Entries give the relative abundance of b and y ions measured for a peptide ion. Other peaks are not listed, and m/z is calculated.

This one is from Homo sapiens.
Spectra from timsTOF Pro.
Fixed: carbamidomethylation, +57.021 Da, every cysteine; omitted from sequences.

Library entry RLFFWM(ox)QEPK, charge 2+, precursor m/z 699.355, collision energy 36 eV
244.1656 [100] [y2] 373.2082 [51] [y3] 417.2609 [46] [b3] 501.2668 [79] [y4] 564.3293 [24] [b4] 648.3021 [37] [y5]
750.4086 [39] [b5] 834.3815 [31] [y6] 897.4440 [35] [b6] 1025.5026 [35] [b7] 1154.5452 [50] [b8]

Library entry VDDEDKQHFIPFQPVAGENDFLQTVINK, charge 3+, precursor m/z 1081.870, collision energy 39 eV
374.2398 [69] [y3] 473.3082 [78] [y4] 557.7437 [100] [b9^2] 574.1991 [41] [b5] 574.3559 [52] [y5] 614.2856 [55] [b10^2]
662.8120 [51] [b11^2] 702.2941 [72] [b6] 702.4145 [54] [y6] 774.4069 [49] [y14^2] 800.3755 [34] [b13^2] 815.4985 [48] [y7]
822.9332 [63] [y15^2] 848.9019 [95] [b14^2] 898.4362 [73] [b15^2] 933.9547 [49] [b16^2] 962.5670 [12] [y8] 967.4116 [37] [b8]
1009.0231 [66] [y18^2] 1026.9867 [51] [b18^2] 1065.5652 [51] [y19^2] 1084.0082 [67] [b19^2] 1114.4800 [22] [b9] 1139.0994 [71] [y20^2]
1207.6288 [88] [y21^2] 1227.5641 [67] [b10] 1335.7056 [49] [y23^2] 1377.7009 [23] [y12] 1386.1510 [23] [b24^2] 1393.2190 [96] [y24^2]
1435.6852 [28] [b25^2] 1448.7380 [56] [y13] 1471.6852 [41] [b12] 1492.2273 [11] [b26^2] 1599.7438 [61] [b13] 1644.8591 [84] [y15]

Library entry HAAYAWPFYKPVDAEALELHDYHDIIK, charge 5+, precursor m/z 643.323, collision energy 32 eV
209.1033 [46] [b2] 260.1969 [42] [y2] 280.1404 [22] [b3] 350.6637 [48] [b6^2] 373.2809 [23] [y3] 443.2037 [52] [b4]
488.3079 [26] [y4] 514.2408 [100] [b5] 520.7616 [23] [y8^2] 554.2560 [25] [b9^2] 577.3036 [33] [y9^2] 625.3668 [28] [y5]
641.8250 [26] [y10^2] 666.8298 [24] [b11^2] 698.3670 [38] [y11^2] 700.3202 [66] [b6] 733.8856 [43] [y12^2] 773.8775 [39] [b13^2]
788.4301 [12] [y6] 798.4069 [34] [y13^2] 809.3961 [34] [b14^2] 833.9254 [13] [y14^2] 891.4388 [48] [y15^2] 903.4570 [32] [y7]
909.4359 [12] [b16^2] 940.9731 [21] [y16^2] 989.4995 [36] [y17^2] 1040.5160 [20] [y8] 1053.5470 [24] [y18^2] 1107.5046 [19] [b9]
1153.6000 [15] [y9] 1208.6128 [22] [y20^2] 1257.1392 [12] [y21^2] 1282.6426 [16] [y10]

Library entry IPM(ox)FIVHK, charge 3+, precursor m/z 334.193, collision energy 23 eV
284.1717 [76] [y2] 383.2401 [100] [y3] 496.3242 [25] [y4] 505.2479 [38] [b4] 643.3926 [37] [y5] 790.4280 [44] [y6]

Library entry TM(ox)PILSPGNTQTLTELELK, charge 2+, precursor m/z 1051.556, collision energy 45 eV
249.0904 [36] [b2] 346.1431 [32] [b3] 389.2395 [39] [y3] 459.2272 [100] [b4] 502.3235 [33] [y4] 572.3112 [76] [b5]
631.3661 [13] [y5] 659.3433 [88] [b6] 732.4138 [33] [y6] 845.4979 [26] [y7] 927.4604 [8] [b9] 946.5455 [6] [y8]
1346.7162 [20] [y12] 1443.7689 [12] [y13] 1530.8010 [22] [y14]

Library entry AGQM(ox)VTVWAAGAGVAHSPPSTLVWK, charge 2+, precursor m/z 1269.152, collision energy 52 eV
257.1244 [96] [b3] 333.1921 [71] [y2] 404.1598 [80] [b4] 432.2605 [61] [y3] 503.2282 [36] [b5] 545.3446 [35] [y4]
604.2759 [64] [b6] 646.3923 [33] [y5] 703.3444 [91] [b7] 733.4243 [43] [y6] 830.4771 [99] [y7] 889.4236 [17] [b8]
927.5298 [38] [y8] 960.4608 [77] [b9] 1014.5618 [43] [y9] 1031.4979 [72] [b10] 1088.5193 [100] [b11] 1151.6207 [51] [y10]
1159.5565 [38] [b12] 1222.6578 [41] [y11] 1378.7478 [48] [y13] 1386.6835 [19] [b15] 1577.8435 [68] [y16] 1610.7744 [57] [b17]